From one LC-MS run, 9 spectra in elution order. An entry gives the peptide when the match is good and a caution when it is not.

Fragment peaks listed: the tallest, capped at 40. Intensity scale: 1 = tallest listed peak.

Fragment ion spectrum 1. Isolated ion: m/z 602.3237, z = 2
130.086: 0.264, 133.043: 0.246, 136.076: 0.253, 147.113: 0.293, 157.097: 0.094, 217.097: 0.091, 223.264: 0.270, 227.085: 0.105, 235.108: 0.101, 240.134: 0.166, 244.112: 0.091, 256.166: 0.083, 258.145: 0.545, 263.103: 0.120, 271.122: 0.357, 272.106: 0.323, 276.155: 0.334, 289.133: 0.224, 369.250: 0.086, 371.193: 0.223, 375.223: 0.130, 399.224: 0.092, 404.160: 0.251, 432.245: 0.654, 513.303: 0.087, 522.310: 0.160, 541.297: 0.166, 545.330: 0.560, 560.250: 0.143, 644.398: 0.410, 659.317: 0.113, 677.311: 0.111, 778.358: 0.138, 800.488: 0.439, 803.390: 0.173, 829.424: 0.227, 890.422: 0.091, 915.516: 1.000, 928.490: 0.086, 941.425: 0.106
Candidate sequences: {"C[Carbamidomethyl]KDGVVLGVEK": "99%"}
Modifications: carbamidomethylation on C1
Intensity explained: 79%
Order not fixed by the main ion series: G4-V5
Annotation: 130.086 is y1-NH3, 133.043 is a1, 147.113 is y1, 157.097 is int GV, 256.166 is int GVV, 258.145 is y2-H2O, 271.122 is b2-H2O, 272.106 is b2-NH3, 276.155 is y2, 289.133 is b2, 369.250 is int GVVL, 371.193 is int DGVV, 375.223 is y3, 399.224 is int LGVE, 404.160 is b3, 432.245 is y4, 513.303 is y10-H2O(2+), 522.310 is y10(2+), 545.330 is y5, 560.250 is b5, 644.398 is y6, 659.317 is b6, 800.488 is y8, 829.424 is b8, 915.516 is y9, 928.490 is b9

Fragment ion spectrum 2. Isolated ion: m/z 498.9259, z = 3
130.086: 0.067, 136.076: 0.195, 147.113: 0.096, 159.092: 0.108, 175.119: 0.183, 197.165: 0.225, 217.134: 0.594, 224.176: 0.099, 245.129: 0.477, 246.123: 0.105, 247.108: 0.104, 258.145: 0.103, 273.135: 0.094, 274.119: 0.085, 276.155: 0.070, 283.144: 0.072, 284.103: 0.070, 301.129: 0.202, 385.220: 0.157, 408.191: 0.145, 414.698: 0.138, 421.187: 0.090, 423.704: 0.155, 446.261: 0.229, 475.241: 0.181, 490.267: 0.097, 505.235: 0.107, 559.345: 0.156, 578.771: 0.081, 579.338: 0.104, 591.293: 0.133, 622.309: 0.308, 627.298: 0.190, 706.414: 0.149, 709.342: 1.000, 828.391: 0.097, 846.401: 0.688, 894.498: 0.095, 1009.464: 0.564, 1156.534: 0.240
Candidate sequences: {"KLPFYHSFWNR": "99%"}
Modifications: none
Intensity explained: 74%
Order not fixed by the main ion series: K1-L2, W9-N10
Annotation: 136.076 is Imm-Y, 159.092 is Imm-W, 175.119 is y1, 217.134 is int PF-CO, 224.176 is b2-H2O, 245.129 is int PF, 273.135 is int YH-CO, 301.129 is int YH, 408.191 is int PFY, 414.698 is y6-H2O(2+), 421.187 is int SFW, 423.704 is y6(2+), 475.241 is y3, 505.235 is y7(2+), 578.771 is y8(2+), 622.309 is y4, 627.298 is y9(2+), 709.342 is y5, 828.391 is y6-H2O, 846.401 is y6, 1009.464 is y7, 1156.534 is y8

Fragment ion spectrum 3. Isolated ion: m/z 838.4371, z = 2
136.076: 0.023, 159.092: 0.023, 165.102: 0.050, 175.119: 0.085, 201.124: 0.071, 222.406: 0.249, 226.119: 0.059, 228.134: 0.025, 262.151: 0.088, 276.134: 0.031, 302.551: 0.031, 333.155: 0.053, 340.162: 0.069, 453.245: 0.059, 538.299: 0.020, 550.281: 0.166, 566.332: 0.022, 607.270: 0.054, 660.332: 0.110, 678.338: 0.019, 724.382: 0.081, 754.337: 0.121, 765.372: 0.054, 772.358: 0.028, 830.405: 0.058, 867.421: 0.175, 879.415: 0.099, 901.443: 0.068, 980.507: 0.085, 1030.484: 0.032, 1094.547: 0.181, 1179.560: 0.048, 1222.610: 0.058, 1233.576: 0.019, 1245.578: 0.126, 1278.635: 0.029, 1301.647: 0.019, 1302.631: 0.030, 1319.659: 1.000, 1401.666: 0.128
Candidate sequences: {"DIKPQNIIFSEESR": "99%"}
Modifications: none
Intensity explained: 64%
Order not fixed by the main ion series: D1-I2, S10-E12
Annotation: 175.119 is y1, 201.124 is a2, 226.119 is int PQ, 228.134 is int NI, 262.151 is y2, 340.162 is int PQN, 453.245 is int PQNI, 566.332 is int PQNII, 607.270 is y5, 660.332 is y11(2+), 724.382 is y12(2+), 754.337 is y6, 867.421 is y7, 980.507 is y8, 1094.547 is y9, 1222.610 is y10, 1301.647 is y11-H2O, 1302.631 is y11-NH3, 1319.659 is y11
Another precursor seems to contribute: FQGVSQEAYELYSR/2 at m/z 838.90, with 276.134 is b2, 333.155 is b3, 538.299 is y4, 830.405 is y6, 901.443 is y7, 1030.484 is y8, 1245.578 is y10, 1401.666 is y12

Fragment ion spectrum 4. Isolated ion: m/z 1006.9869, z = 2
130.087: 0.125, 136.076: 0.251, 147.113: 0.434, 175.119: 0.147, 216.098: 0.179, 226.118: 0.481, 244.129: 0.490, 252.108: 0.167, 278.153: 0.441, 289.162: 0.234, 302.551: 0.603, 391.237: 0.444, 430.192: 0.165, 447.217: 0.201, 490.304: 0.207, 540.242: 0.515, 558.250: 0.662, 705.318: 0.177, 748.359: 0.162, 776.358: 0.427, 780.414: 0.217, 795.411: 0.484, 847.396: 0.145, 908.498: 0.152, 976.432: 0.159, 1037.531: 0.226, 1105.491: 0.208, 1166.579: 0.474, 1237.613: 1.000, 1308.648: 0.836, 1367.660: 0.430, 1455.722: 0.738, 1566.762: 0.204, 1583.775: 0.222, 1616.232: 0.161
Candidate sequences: {"GEDKQFAAEEISSMVLMK": "99%"}
Modifications: none
Intensity explained: 75%
Order not fixed by the main ion series: G1-K4, S12-M14
Annotation: 130.087 is y1-NH3, 147.113 is y1, 244.129 is int DK, 278.153 is y2, 391.237 is y3, 430.192 is b4, 490.304 is y4, 540.242 is b5-H2O, 558.250 is b5, 705.318 is b6, 748.359 is a7, 776.358 is b7, 795.411 is y7, 847.396 is b8, 908.498 is y8, 976.432 is b9, 1037.531 is y9, 1105.491 is b10, 1166.579 is y10, 1237.613 is y11, 1308.648 is y12, 1455.722 is y13, 1566.762 is y14-NH3, 1583.775 is y14

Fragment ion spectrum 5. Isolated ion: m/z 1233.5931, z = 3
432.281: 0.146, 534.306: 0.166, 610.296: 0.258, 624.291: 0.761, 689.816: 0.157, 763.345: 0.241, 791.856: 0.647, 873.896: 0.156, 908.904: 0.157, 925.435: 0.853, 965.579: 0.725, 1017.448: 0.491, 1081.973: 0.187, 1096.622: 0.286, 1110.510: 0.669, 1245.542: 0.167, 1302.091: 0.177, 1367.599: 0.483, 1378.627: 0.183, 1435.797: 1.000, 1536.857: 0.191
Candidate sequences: {"RPEEIGAGDQGHMFGYATDETPELMPLSHVLATK with an M+1 precursor": "55%", "RPENIGAGDQGHM[Oxidation]FGYATDETPELMPLSHVLATK": "35%"}
Annotation for the leading candidate: 432.281 is y4, 534.306 is int PLSHV, 624.291 is b12(2+), 689.816 is b13(2+), 763.345 is b14(2+), 791.856 is b15(2+), 908.904 is b17(2+), 925.435 is b9, 965.579 is y9, 1096.622 is y10, 1110.510 is b11, 1378.627 is b13, 1435.797 is y13, 1536.857 is y14

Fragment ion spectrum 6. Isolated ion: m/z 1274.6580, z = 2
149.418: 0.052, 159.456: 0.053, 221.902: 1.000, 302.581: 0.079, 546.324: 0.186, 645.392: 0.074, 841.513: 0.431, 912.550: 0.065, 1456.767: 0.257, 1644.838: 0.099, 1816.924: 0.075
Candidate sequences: {"GSDLVFITAGMGGGTGSGAAPVVAQISK": "90%"}
Modifications: none
Intensity explained: 50%
Order not fixed by the main ion series: G1-I7, T8-A9, G10-M11, G12-A19, P21-V22, A24-K28
Annotation: 546.324 is y5, 645.392 is y6, 841.513 is y8, 912.550 is y9, 1456.767 is y17, 1644.838 is y19, 1816.924 is y21

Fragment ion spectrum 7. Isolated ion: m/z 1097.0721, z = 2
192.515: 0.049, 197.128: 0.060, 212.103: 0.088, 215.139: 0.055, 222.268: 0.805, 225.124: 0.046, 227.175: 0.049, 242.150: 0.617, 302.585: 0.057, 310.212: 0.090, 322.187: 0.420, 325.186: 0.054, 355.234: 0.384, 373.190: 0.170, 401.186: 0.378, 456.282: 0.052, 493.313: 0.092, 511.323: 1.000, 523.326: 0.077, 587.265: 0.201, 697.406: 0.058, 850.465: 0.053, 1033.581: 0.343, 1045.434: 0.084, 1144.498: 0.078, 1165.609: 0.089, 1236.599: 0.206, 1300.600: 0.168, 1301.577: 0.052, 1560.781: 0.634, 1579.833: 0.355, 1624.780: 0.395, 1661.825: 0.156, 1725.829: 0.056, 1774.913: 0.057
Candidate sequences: {"IQLLTPNIGVVYSGM[Oxidation]GPDFR": "90%"}
Modifications: oxidation on M15
Intensity explained: 45%
Order not fixed by the main ion series: I1-Q2, P6-I8, G9-V10, Y12-D18, F19-R20
Annotation: 225.124 is b2-NH3, 242.150 is b2, 322.187 is y2, 325.186 is int PNI, 355.234 is b3, 456.282 is int QLLT, 1045.434 is y9, 1144.498 is y10, 1236.599 is y12-CH4SO, 1300.600 is y12, 1560.781 is y15-CH4SO, 1624.780 is y15, 1661.825 is y16-CH4SO, 1725.829 is y16, 1774.913 is y17-CH4SO

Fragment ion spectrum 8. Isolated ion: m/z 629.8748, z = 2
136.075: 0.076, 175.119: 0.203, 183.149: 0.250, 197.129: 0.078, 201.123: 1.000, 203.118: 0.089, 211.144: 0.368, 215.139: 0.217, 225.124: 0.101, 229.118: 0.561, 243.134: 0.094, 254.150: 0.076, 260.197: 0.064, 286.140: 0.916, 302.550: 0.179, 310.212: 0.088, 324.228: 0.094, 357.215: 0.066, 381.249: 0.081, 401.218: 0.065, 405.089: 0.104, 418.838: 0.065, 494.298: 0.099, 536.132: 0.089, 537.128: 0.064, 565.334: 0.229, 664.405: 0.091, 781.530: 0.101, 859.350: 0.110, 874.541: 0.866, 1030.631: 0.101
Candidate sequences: {"DIGVPLVAFSLK": "99%"}
Modifications: none
Intensity explained: 74%
Order not fixed by the main ion series: D1-I2, P5-L6, F9-S10, L11-K12
Annotation: 183.149 is int PL-CO, 197.129 is int VP, 201.123 is a2, 211.144 is int PL, 229.118 is b2, 254.150 is int GVP, 260.197 is y2, 286.140 is b3, 310.212 is int VPL, 381.249 is int PLVA, 494.298 is y4, 565.334 is y5, 664.405 is y6, 874.541 is y8, 1030.631 is y10

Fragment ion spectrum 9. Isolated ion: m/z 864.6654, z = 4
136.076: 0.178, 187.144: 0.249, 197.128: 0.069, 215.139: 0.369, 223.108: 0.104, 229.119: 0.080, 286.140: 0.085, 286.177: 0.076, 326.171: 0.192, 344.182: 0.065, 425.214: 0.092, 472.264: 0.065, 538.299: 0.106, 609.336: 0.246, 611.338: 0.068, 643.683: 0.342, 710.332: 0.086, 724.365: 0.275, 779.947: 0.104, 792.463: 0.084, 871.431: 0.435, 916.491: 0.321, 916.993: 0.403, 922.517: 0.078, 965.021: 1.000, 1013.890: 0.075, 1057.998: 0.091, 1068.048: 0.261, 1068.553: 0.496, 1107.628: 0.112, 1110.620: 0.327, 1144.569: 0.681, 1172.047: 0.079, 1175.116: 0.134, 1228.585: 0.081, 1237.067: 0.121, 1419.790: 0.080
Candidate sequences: {"LDGLAESHPIEVEINHAC[Carbamidomethyl]EIDEIFDAISYR": "90%"}
Modifications: carbamidomethylation on C18
Intensity explained: 32%
Order not fixed by the main ion series: L1-D2, L4-E19, E22-I23, S28-R30
Annotation: 136.076 is Imm-Y, 229.119 is b2, 286.140 is b3, 425.214 is y3, 538.299 is y4, 609.336 is y5, 724.365 is y6, 871.431 is y7, 1057.998 is b19(2+), 1144.569 is b11-H2O, 1172.047 is b21(2+), 1228.585 is y10

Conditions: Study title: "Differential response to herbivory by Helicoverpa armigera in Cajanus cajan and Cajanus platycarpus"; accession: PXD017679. The sample was sourced from Cajanus cajan. Recorded for this sample: material: leaf. Protein digestion was performed with trypsin. The experiment used Q Exactive HF as its mass spectrometer.